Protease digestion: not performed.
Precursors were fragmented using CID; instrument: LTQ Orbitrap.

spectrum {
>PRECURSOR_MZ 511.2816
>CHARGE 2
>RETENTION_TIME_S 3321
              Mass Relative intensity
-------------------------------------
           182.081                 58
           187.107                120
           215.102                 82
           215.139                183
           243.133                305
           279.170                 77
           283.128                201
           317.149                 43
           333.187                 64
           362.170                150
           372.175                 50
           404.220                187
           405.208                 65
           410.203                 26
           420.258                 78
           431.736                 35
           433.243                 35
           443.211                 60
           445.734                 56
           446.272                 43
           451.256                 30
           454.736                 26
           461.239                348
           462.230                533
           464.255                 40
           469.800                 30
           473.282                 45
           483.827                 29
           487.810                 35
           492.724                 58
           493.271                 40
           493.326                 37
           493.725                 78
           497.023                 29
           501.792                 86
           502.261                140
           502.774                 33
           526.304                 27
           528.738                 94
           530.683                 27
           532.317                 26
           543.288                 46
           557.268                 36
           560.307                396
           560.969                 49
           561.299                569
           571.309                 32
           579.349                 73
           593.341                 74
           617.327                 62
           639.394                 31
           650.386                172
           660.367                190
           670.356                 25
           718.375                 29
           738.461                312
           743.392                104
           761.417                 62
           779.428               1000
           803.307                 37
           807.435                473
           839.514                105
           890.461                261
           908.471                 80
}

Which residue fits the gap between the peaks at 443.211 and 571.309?
The peaks are 128.098 apart, matching lysine (K) with residue mass 128.095.

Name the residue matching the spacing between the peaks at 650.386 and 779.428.
Here the gap is 129.042, a match for glutamate (E) with its residue mass of 129.043.

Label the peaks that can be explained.
- 215.139: a2
- 243.133: b2
- 279.170: y2
- 372.175: b3
- 433.243: y4-H2O
- 443.211: b4
- 445.734: b8++
- 451.256: y4
- 454.736: y8++
- 571.309: b5
- 579.349: y5
- 650.386: y6
- 743.392: b7
- 761.417: y7-H2O
- 779.428: y7
- 890.461: b8
- 908.471: y8

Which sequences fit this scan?
IEEAKTAFL
Match probability: 0.99

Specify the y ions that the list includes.
y2, y4, y5, y6, y7 and y8.

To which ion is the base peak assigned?
The peak at m/z 779.428 is the ion y7, which here means the last 7 residues (EAKTAFL), charge 1+.